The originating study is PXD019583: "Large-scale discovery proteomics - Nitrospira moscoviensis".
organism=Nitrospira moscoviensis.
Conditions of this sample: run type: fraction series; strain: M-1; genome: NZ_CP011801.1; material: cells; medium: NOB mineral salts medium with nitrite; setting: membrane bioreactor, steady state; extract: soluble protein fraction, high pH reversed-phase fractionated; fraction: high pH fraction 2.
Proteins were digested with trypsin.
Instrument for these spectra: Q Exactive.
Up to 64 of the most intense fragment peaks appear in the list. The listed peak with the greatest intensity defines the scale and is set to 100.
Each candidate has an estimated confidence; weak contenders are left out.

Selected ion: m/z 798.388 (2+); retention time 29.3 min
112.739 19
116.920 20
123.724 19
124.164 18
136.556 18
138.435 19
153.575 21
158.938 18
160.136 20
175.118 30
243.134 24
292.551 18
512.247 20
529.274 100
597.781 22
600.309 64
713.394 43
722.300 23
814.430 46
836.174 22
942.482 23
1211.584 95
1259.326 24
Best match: VGNNPGDQTIAPGAER [probable, 90%]
Molecular formula: C65H106N22O25 | Matched intensity: 61% | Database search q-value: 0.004 | From protein: Plastocyanin-like domain-containing protein (NITMOv2_3660, A0A0K2GHG0) | Position in protein: 1328-1343 | Order not fixed by the main ion series: V1-N4, P5-D7, P12-E15
Interpreted peaks: y1 175.118, y5-NH3 512.247, y5 529.274, y12-NH3++ 597.781, y6 600.309, y7 713.394, y8 814.430, y9 942.482, y12 1211.584